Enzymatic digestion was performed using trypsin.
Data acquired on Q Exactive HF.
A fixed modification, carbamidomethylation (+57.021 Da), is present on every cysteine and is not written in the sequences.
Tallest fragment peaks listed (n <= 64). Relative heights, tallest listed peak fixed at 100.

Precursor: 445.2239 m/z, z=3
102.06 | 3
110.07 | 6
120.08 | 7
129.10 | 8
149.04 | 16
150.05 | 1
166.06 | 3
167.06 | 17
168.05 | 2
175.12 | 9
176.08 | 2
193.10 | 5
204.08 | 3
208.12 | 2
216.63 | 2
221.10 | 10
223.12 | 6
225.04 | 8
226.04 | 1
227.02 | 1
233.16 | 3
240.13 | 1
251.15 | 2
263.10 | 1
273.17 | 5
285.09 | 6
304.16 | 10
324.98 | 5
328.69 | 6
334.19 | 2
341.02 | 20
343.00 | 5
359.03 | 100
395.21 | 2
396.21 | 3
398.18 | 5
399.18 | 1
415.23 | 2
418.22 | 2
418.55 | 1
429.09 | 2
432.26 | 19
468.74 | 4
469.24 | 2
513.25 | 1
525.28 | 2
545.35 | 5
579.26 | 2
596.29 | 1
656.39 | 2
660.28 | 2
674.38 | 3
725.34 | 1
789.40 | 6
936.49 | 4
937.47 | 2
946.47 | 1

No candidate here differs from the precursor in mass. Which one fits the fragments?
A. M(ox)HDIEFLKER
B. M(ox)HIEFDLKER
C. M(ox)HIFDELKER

Choose C, M(ox)HIFDELKER. Matched b and y ions stand at 7 for A, 10 for B and 14 for C.

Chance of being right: 99%
Ion assignments:
E immonium 102.06
H immonium 110.07
F immonium 120.08
y1 175.12
y3-NH3^2+ 208.12
y3^2+ 216.63
b2-CH4SO 221.10
y4^2+ 273.17
y2 304.16
y5-H2O^2+ 328.69
b3-CH4SO 334.19
y6^2+ 395.21
y9^3+ 396.21
b3 398.18
y3-NH3 415.23
y3 432.26
y7^2+ 468.74
internal HIFD 513.25
y8^2+ 525.28
y4 545.35
b5-CH4SO 596.29
b5 660.28
y5 674.38
y6 789.40
y7 936.49